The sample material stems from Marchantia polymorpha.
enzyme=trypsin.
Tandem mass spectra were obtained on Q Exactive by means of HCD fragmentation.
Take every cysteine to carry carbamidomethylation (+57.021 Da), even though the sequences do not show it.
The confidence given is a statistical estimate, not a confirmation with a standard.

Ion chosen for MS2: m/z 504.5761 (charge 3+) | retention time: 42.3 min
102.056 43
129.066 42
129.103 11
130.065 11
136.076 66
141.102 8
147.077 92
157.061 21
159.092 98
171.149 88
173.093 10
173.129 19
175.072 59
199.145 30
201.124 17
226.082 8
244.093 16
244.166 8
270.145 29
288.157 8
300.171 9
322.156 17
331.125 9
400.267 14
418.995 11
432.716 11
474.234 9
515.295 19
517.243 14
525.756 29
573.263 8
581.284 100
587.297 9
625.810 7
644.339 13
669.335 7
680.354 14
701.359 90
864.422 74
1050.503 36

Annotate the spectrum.
244.17 (y2 +PK) | 400.27 (y3 +R) | 515.30 (y4 +D) | 644.34 (y5 +E) | 701.36 (y6 +G) | 864.42 (y7 +Y) | 432.72 (y7^2+) | 1050.50 (y8 +W) | 525.76 (y8^2+) | 625.81 (y10^2+ +SI) | 669.34 (y11^2+ +S) | 175.07 (b2 +SS) | 129.10 (y1-H2O) | 517.24 (y8-NH3^2+) | 157.06 (b2-H2O) | 244.09 (b3-H2O) | 331.13 (b4-H2O) | 147.08 (a2) | 173.13 (internal SI-CO) | 201.12 (internal SI) | 270.15 (internal SSI-H2O) | 288.16 (internal SSI) | 300.17 (internal IW) | 474.23 (internal SSIW) | 102.06 (immonium E) | 136.08 (immonium Y) | 159.09 (immonium W)

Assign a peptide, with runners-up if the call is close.
1) SSSSIWYGEDRPK [very high, 99%]

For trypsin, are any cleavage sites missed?
The peptide contains none.

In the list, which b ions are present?
b2.